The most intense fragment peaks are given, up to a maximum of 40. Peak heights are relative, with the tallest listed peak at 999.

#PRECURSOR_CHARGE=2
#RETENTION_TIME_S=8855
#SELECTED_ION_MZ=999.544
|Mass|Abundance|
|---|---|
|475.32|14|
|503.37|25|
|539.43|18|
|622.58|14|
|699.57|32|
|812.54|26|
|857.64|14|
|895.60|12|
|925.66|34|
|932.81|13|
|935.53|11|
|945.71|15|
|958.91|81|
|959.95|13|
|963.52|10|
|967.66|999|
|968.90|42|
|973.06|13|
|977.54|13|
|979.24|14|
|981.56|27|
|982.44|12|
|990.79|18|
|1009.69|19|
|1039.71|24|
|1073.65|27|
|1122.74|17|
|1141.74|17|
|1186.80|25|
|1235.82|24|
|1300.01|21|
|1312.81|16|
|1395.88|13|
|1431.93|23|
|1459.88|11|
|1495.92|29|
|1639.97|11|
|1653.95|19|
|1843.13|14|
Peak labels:
925.66 b7
699.57 b5
1495.92 y10
1073.65 y6
812.54 b6
503.37 b3
1186.80 y7
1039.71 b8
1431.93 a11
539.43 y2
1312.81 b10
475.32 a3
1459.88 b11
Best hit: (tmt)-EGSPVLLNC(cam)LM(ox)YK(tmt)
Confidence: fairly confident
PTMs: a TMT 6/10/11-plex tag on the N-terminus, carbamidomethylation on C9, oxidation on M11 and a TMT 6/10/11-plex tag on K13 | Elemental formula: C83[13C]8H150N18[15N]2O25S2 | Calculated monoisotopic mass: 1997.0732 Da | Backbone bonds with an ion: 7 of 12 | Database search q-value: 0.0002 | From protein: Dolichyl-diphosphooligosaccharide--protein glycosyltransferase subunit STT3A (Stt3a, P46978) | Protein's organism: Mus musculus | Observed mass: 1997.073 Da | Residues the ladder does not order: E1-S3, P4-V5, C9-L10, Y12-K13

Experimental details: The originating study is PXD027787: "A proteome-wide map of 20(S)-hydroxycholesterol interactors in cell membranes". This one is from Mus musculus. Conditions of this sample: strain: NIH3T3; material: cell lysate; extract: biotinylated 20(S)-hydroxycholesterol probe pulldown; method: TMT10plex labelling, real-time search. Protease: trypsin. Fragmentation: CID. Fragment tolerance: 0.5 m/z.